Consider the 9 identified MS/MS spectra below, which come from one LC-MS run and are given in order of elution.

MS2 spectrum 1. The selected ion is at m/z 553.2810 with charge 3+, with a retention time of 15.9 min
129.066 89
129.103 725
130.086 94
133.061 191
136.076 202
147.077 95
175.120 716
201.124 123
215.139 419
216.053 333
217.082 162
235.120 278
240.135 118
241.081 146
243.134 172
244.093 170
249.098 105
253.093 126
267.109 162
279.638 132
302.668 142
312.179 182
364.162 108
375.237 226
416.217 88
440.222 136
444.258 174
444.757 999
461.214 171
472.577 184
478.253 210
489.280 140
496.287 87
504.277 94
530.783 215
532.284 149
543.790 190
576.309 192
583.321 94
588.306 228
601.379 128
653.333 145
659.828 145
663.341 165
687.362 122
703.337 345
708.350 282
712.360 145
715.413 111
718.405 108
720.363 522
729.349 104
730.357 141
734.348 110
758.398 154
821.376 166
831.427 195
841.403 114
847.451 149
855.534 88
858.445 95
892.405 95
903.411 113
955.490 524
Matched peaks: 858.445 is y7+, 955.490 is y8+ +P, 478.253 is y8++, 659.828 is y11++ +PHE, 708.350 is y12++ +P, 243.134 is b2+ +IE, 703.337 is b6+, 129.103 is y1-H2O+, 130.086 is y1-NH3+, 841.403 is y7-NH3+, 440.222 is b8-H2O++, 215.139 is a2+
Candidate: IEPPHEPPSQENRK (0.90)

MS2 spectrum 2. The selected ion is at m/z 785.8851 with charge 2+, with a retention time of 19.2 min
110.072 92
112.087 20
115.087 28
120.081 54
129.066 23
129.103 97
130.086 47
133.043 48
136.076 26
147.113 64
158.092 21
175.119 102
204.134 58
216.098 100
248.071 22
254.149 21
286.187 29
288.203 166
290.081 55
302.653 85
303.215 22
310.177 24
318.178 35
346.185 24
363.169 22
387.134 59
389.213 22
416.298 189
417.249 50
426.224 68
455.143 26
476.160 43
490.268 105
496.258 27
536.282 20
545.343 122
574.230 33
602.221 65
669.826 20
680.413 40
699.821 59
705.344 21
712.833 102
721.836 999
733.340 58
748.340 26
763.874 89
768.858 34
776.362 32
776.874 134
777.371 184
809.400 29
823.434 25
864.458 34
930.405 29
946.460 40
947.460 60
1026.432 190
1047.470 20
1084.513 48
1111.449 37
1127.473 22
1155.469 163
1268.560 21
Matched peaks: 147.113 is y1+ +K, 303.215 is y2+ +R, 416.298 is y3+ +I, 545.343 is y4+ +E, 823.434 is y6+ +YD, 490.268 is y7++ +R, 216.098 is b2+ +TN, 363.169 is b3+ +F, 748.340 is b6+ +NDR, 1026.432 is b8+ +YD, 1155.469 is b9+ +E, 1268.560 is b10+ +I, 712.833 is b11++ +R, 129.103 is y1-H2O+, 130.086 is y1-NH3+, 286.187 is y2-NH3+, 669.826 is y10-NH3++, 574.230 is b5-H2O+, 1127.473 is a9+, 776.874 is prec-H2O++, 777.371 is prec-NH3++, 112.087 is imm(R-NH3), 120.081 is imm(F), 136.076 is imm(Y)
Candidate: TNFNDRYDEIRK (0.99)

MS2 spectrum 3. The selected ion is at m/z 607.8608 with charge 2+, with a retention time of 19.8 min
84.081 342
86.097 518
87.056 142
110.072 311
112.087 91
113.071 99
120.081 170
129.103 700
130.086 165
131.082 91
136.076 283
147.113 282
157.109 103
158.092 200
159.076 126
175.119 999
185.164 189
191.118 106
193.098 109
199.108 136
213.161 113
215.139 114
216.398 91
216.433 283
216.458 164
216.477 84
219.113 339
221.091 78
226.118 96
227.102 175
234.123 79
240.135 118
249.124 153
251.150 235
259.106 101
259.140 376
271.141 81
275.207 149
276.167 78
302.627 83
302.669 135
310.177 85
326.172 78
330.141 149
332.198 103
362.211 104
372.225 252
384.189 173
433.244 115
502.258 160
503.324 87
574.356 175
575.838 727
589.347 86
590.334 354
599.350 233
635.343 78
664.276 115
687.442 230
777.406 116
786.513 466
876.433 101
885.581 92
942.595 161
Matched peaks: 147.113 is y1+ +K, 275.207 is y2+ +K, 503.324 is y4+ +VE, 574.356 is y5+ +A, 687.442 is y6+ +L, 786.513 is y7+ +V, 885.581 is y8+ +V, 942.595 is y9+ +G, 159.076 is b2+ +AS, 330.141 is b4+ +NG, 129.103 is y1-H2O+, 130.086 is y1-NH3+, 131.082 is a2+, 599.350 is prec-NH3++, 259.106 is int. SNG, 271.141 is int. NGV, 84.081 is imm(K-NH3), 86.097 is imm(L/I), 87.056 is imm(N)
Candidate: ASNGVVLAVEKK (0.99)

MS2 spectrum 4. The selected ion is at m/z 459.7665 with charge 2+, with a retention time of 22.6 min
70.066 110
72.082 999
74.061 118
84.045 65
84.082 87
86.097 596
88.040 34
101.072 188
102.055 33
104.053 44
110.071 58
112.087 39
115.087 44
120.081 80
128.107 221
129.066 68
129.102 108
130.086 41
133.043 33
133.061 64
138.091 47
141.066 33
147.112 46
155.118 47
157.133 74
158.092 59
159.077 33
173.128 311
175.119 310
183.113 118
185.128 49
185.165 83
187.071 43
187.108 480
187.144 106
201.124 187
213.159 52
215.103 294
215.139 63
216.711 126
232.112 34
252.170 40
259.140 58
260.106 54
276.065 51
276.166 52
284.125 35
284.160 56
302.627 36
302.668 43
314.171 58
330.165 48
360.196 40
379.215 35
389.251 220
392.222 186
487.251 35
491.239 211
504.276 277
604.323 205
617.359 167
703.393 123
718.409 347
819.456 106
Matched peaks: 175.119 is y1+ +R, 276.166 is y2+ +T, 389.251 is y3+ +L, 718.409 is y6+ +ESL, 201.124 is b2+ +SL, 330.165 is b3+ +E, 158.092 is y1-NH3+, 259.140 is y2-NH3+, 183.113 is b2-H2O+, 173.128 is a2+, 74.061 is imm(T), 84.045 is imm(E-H2O), 86.097 is imm(L/I), 102.055 is imm(E), 112.087 is imm(R-NH3)
Candidate: SLESLLTR (0.98)
Likely co-fragmented peptide: DVVLMQGR (2+), giving 215.103 is b2+, 314.171 is b3+, 360.196 is y3+, 491.239 is y4+, 604.323 is y5+, 703.393 is y6+

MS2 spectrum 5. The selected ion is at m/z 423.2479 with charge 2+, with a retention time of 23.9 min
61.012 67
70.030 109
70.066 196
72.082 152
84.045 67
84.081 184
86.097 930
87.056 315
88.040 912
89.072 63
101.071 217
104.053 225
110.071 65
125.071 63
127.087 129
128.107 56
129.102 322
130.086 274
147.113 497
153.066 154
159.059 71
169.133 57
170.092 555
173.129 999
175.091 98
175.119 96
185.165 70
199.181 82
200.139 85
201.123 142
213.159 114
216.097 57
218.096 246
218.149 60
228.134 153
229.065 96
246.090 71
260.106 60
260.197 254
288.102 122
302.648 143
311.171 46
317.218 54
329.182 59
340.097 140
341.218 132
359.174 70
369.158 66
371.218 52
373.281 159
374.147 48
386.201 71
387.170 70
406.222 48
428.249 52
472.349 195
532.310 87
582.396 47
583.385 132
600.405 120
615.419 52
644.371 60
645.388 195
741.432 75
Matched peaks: 147.113 is y1+ +K, 260.197 is y2+ +I, 373.281 is y3+ +L, 472.349 is y4+ +V, 600.405 is y5+ +Q, 246.090 is b2+ +NM, 374.147 is b3+ +Q, 129.102 is y1-H2O+, 130.086 is y1-NH3+, 583.385 is y5-NH3+, 229.065 is b2-NH3+, 87.056 is a1+, 218.096 is a2+, 341.218 is int. QVL, 359.174 is int. MQV, 72.082 is imm(V), 84.045 is imm(Q-NH3), 84.081 is imm(K-NH3), 86.097 is imm(L/I), 101.071 is imm(Q), 104.053 is imm(M)
Candidate: NMQVLIK (0.99)

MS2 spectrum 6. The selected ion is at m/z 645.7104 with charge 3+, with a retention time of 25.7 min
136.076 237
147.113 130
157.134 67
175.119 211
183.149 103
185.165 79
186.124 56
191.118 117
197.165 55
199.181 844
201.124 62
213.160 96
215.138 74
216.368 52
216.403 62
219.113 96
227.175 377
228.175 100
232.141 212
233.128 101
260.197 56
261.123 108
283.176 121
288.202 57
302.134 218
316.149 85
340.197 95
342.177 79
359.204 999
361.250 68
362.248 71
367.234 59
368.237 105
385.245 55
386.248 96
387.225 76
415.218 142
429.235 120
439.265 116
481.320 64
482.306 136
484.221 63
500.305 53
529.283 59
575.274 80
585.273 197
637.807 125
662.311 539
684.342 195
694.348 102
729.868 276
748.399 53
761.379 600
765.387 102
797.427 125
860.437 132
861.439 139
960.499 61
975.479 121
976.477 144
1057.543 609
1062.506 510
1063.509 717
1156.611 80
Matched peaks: 175.119 is y1+ +R, 232.141 is y2+ +G, 484.221 is y4+ +HD, 585.273 is y5+ +T, 684.342 is y6+ +V, 797.427 is y7+ +I, 960.499 is y8+ +Y, 1057.543 is y9+ +P, 1156.611 is y10+ +V, 748.399 is y14++, 136.076 is imm(Y)
Candidate: KVLVGPGKVPYIVTHDGR (0.99)
Likely co-fragmented peptide: LLSDVVSTDPSR (2+), giving 227.175 is b2+, 359.204 is y3+, 429.235 is b4+, 662.311 is y6+, 761.379 is y7+, 975.479 is y9+, 1062.506 is y10+

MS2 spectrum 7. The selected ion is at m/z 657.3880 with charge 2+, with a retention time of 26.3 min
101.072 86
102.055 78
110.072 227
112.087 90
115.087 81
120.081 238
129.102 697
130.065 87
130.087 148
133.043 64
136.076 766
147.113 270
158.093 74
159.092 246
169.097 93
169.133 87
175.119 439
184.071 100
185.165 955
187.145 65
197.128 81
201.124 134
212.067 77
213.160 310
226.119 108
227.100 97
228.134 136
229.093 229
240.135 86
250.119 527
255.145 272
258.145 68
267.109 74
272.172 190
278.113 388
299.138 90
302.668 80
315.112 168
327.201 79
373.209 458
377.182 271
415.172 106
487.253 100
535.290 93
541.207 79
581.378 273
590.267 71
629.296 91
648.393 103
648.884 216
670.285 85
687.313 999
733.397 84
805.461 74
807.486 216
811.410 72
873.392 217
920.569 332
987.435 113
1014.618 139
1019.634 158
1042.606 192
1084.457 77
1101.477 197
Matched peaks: 175.119 is y1+ +R, 272.172 is y2+ +P, 581.378 is y5+ +PIV, 278.113 is b2+ +NY, 377.182 is b3+ +V, 733.397 is b6+ +LSR, 1042.606 is b9+ +PIV, 158.093 is y1-NH3+, 255.145 is y2-NH3+, 807.486 is y7-NH3+, 920.569 is y8-NH3+, 1019.634 is y9-NH3+, 250.119 is a2+, 112.087 is imm(R-NH3), 136.076 is imm(Y)
Candidate: NYVLSRPIVPR (0.99)

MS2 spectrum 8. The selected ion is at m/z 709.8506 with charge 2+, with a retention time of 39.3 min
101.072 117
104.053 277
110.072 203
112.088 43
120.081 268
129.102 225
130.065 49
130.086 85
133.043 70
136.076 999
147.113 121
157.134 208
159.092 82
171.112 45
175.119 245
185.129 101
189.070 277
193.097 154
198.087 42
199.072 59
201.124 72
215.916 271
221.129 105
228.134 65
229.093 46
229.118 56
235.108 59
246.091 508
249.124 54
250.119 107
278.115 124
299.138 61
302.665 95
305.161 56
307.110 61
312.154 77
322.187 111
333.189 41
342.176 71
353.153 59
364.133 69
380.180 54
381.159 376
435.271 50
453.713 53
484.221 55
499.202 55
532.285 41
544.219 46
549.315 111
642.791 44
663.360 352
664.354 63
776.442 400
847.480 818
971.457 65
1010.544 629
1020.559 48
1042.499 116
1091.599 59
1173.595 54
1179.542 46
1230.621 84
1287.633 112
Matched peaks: 175.119 is y1+ +R, 322.187 is y2+ +F, 435.271 is y3+ +I, 549.315 is y4+ +N, 663.360 is y5+ +N, 776.442 is y6+ +L, 847.480 is y7+ +A, 1010.544 is y8+ +Y, 1173.595 is y9+ +Y, 1230.621 is y10+ +G, 189.070 is b2+ +MG, 246.091 is b3+ +G, 305.161 is y2-NH3+, 532.285 is y4-NH3+, 157.134 is int. AL-CO, 185.129 is int. AL, 228.134 is int. LN, 229.093 is int. NN, 235.108 is int. YA, 278.115 is int. GGY, 342.176 is int. LNN, 104.053 is imm(M), 112.088 is imm(R-NH3), 120.081 is imm(F), 136.076 is imm(Y)
Candidate: MGGYYALNNIFR (0.99)

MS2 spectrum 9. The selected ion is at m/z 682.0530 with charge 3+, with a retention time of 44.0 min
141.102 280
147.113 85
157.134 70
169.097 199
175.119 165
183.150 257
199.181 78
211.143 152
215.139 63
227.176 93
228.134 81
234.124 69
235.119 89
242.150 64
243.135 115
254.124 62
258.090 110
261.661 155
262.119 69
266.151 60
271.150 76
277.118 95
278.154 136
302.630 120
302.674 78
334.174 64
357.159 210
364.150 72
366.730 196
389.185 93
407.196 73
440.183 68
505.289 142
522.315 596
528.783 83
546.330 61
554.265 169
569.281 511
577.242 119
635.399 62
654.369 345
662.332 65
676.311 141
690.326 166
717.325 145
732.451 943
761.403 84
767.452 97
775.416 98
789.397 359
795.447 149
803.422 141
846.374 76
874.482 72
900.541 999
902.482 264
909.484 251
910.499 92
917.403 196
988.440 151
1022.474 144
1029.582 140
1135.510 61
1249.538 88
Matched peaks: 175.119 is y1+ +R, 522.315 is y4+ +PHL, 261.661 is y4++, 635.399 is y5+ +L, 732.451 is y6+ +P, 366.730 is y6++, 900.541 is y8+ +PA, 1029.582 is y9+ +E, 357.159 is b3+ +VPC(cam), 676.311 is b6+ +VGY, 789.397 is b7+ +L, 902.482 is b8+ +L, 505.289 is y4-NH3+, 761.403 is a7+, 874.482 is a8+, 141.102 is int. PA-CO, 169.097 is int. PA, 183.150 is int. PL-CO, 199.181 is int. LL-CO, 211.143 is int. PL, 215.139 is int. LE-CO, 227.176 is int. LL, 235.119 is int. PH, 243.135 is int. LE, 258.090 is int. PC(cam), 266.151 is int. PAP, 334.174 is int. GYL, 577.242 is int. PC(cam)VGY, 690.326 is int. PC(cam)VGYL
Candidate: VPC(cam)VGYLLLEPAPLPHLR (0.99)
Likely co-fragmented peptide: NRPSNIINFAAEYFEMK (3+), giving 147.113 is y1+, 271.150 is b2+, 278.154 is y2+, 407.196 is y3+, 554.265 is y4+, 569.281 is b5+, 717.325 is y5+, 795.447 is b7+, 846.374 is y6+, 909.484 is b8+, 917.403 is y7+, 988.440 is y8+, 1135.510 is y9+

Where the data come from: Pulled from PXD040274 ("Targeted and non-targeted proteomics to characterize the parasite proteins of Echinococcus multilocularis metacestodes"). Species of origin: Echinococcus multilocularis. Sample conditions: material: metacestode vesicle tissue; method: nanoLC C18, Q Exactive, data-dependent label-free. The protease used was trypsin. The data were collected using HCD fragmentation.